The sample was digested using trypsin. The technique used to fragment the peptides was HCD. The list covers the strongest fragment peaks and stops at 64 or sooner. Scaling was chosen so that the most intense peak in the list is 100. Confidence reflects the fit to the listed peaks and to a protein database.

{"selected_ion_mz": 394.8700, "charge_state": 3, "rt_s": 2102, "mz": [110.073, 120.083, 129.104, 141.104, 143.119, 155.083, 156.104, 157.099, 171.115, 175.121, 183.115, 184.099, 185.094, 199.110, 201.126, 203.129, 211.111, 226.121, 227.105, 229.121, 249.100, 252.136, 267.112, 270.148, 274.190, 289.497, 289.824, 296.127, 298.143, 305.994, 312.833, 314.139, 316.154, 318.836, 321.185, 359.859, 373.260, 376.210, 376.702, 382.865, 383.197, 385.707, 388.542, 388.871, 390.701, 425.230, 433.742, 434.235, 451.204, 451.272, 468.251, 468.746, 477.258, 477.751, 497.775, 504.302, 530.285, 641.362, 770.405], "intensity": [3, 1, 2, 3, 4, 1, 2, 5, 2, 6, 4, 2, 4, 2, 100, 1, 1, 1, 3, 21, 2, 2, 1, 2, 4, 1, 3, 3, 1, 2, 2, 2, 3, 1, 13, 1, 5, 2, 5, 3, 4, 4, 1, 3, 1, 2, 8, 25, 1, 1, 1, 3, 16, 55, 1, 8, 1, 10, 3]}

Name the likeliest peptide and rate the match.
1. DLSPQ[Deamidated]HMVVR (prob. 99%)

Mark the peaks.
| m/z | ion |
|---|---|
| 201.126 | a2 |
| 477.751 | y8(2+) |
| 434.235 | y7(2+) |
| 229.121 | b2 |
| 321.185 | y5(2+) |
| 641.362 | y5 |
| 504.302 | y4 |
| 175.121 | y1 |
| 373.260 | y3 |
| 157.099 | int SP-28 |
| 385.707 | y6(2+) |
| 185.094 | int SP |
| 274.190 | y2 |
| 468.746 | y8-18(2+) |
| 770.405 | y6 |
| 110.073 | imm. H |
| 227.105 | int PQ[Deamidated] |
| 296.127 | int SPQ[Deamidated]-18 |
| 388.871 | precursor-18(3+) |
| 316.154 | b3 |
| 289.824 | y7(3+) |
| 314.139 | int SPQ[Deamidated] |
| 199.110 | int PQ[Deamidated]-28 |
| 318.836 | y8(3+) |
| 211.111 | b2-18 |
| 267.112 | int Q[Deamidated]H |
| 298.143 | b3-18 |